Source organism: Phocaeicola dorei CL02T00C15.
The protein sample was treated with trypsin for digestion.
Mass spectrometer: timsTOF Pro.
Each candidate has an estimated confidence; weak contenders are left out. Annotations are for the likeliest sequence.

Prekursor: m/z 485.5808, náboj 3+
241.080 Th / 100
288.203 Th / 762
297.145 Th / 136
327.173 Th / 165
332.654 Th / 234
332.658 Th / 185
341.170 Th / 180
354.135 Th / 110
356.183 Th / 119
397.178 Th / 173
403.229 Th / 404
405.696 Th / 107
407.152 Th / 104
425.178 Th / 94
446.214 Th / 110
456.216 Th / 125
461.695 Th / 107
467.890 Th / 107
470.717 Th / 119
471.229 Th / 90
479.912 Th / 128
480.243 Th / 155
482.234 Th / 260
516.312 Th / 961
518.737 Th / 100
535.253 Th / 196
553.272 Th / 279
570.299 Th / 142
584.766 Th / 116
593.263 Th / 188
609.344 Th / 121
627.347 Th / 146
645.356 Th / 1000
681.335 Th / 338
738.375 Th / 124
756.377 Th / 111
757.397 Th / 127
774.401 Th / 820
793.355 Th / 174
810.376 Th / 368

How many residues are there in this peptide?
A total of 12 residues.

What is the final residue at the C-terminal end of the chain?
Arginine (R).

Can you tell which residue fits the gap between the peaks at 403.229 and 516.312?
The separation is 113.083, consistent with leucine or isoleucine (L/I) at residue mass 113.084.

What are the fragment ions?
y5 645.356 | y4 516.312 | y6 774.401 | y2 288.203 | y3 403.229 | b7 810.376 | b6 681.335 | b5 553.272 | b4 482.234 | b5-H2O 535.253 | b6-NH3++ 332.658 | b6++ 341.170 | b7-NH3 793.355 | b7-NH3++ 397.178 | precursor-NH3+++ iso1 480.243 | y5-H2O 627.347 | precursor-NH3+++ 479.912 | y6-H2O 756.377 | b7++ 405.696 | b8-NH3++ 461.695 | int HTDA 425.178

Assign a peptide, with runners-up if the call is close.
KHTDAQEELDIR
Assignment confidence: secure
Other possibilities: none close

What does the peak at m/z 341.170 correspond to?
The peak at m/z 341.170 comes from b6++, that is, the first 6 residues (KHTDAQ), charge 2+.